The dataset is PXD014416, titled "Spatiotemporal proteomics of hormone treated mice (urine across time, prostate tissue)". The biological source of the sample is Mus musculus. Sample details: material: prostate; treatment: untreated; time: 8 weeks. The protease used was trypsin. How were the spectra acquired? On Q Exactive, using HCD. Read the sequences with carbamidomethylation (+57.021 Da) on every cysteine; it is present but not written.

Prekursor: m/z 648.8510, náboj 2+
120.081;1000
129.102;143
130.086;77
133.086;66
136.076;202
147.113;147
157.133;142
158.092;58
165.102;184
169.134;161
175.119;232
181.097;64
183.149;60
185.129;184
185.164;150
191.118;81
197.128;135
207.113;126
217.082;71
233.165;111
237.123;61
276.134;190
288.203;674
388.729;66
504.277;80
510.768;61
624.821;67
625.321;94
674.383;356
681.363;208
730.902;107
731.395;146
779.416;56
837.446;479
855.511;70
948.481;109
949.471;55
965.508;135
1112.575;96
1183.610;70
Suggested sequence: IAFQYGITDLR, probability 99%
Mods: none; Calculated monoisotopic mass: 1295.6874 Da; Matched intensity: 62%; Backbone bonds with an ion: 8 of 10; Measured neutral mass: 1295.687 Da
Fragment matches: 120.08 -> imm(F), 288.20 -> y2, 837.45 -> y7, 674.38 -> y6, 175.12 -> y1, 136.08 -> imm(Y), 276.13 -> int FQ, 185.13 -> b2, 157.13 -> a2, 965.51 -> y8, 948.48 -> y8-NH3, 1112.58 -> y9, 504.28 -> y4, 217.08 -> int TD, 1183.61 -> y10, 158.09 -> y1-NH3